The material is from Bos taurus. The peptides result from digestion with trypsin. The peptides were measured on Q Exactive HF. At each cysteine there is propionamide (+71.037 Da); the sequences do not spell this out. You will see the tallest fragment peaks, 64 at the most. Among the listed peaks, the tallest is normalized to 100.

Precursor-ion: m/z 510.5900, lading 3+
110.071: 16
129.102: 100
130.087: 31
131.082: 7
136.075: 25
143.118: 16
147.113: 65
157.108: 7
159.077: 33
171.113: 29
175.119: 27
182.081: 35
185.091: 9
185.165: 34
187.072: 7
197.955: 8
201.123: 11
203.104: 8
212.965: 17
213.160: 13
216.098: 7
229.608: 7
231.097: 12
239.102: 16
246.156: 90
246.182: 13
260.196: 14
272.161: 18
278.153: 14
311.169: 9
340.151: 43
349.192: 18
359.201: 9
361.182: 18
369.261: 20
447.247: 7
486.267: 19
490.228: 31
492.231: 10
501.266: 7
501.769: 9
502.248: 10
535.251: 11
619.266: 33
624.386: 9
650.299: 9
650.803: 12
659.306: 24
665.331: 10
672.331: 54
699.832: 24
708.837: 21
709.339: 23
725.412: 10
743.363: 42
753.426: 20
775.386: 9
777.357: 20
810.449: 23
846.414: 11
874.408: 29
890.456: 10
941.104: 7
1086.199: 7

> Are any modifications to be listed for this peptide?
None.

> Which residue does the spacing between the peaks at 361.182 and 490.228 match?
Delta = 129.046; match: glutamate (E) (residue mass 129.043).

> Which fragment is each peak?
y1-H2O 157.11, y1 175.12, a2 185.17, b2 213.16, y2 246.16, y3 361.18, b3 369.26, b9-H2O²⁺ 447.25, y4 490.23, y5 619.27, b6 624.39, y12-H2O²⁺ 650.30, y12-H2O²⁺ iso1 650.80, y12²⁺ 659.31, y13-H2O²⁺ 699.83, y13²⁺ 708.84, y13²⁺ iso1 709.34, b7 753.43, b8 810.45

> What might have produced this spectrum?
IVRPGTEGTEEDAR [99%]
Likely also present: RLTDADAMK [z=2] - y1 147.11, y2 278.15, y3 349.19, b4 486.27, y5 535.25, b6 672.33, b7 743.36, b8 874.41